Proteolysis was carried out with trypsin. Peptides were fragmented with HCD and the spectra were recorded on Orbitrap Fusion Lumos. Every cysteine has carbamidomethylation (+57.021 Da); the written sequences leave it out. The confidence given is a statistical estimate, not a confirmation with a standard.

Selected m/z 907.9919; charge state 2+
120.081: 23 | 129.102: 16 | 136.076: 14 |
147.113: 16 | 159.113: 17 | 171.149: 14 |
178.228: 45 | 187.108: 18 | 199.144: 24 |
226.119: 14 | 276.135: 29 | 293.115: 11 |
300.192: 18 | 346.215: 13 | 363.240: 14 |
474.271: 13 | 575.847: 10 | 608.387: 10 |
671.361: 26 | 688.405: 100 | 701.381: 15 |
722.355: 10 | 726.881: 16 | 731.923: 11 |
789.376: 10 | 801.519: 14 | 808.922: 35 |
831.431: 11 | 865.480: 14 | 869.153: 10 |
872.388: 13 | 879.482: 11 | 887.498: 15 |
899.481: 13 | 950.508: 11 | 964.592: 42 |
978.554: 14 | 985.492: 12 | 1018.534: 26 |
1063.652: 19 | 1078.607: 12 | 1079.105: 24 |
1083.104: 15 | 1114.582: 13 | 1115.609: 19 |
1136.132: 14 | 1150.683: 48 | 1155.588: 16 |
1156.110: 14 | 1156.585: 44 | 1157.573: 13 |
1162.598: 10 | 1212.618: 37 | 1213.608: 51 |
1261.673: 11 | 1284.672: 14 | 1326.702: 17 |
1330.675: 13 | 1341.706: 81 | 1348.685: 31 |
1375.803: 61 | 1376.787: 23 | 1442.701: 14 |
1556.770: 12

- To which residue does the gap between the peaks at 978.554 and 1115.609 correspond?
  The peaks are 137.055 apart, matching histidine (H) with residue mass 137.059.

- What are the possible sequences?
  VVFQPEHISFEELLK
Reliability: firm

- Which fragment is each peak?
  1341.706 y11, 808.922 y13(2+), 671.361 y11(2+), 199.144 b2, 120.081 Imm-F, 1115.609 y9, 726.881 y12-17(2+), 129.102 y1-18, 147.113 y1, 1442.701 b12, 171.149 a2, 978.554 y8, 899.481 p-17(2+), 346.215 b3, 474.271 b4, 950.508 b8
Probably co-isolated: SVLLM[Oxidation]KPEAEFSPQSVYNLLSVKK (3+), giving 187.108 b2, 300.192 b3, 688.405 b6, 801.519 y7, 1063.652 y9, 1114.582 b10, 1150.683 y10, 1348.685 b12, 1375.803 y12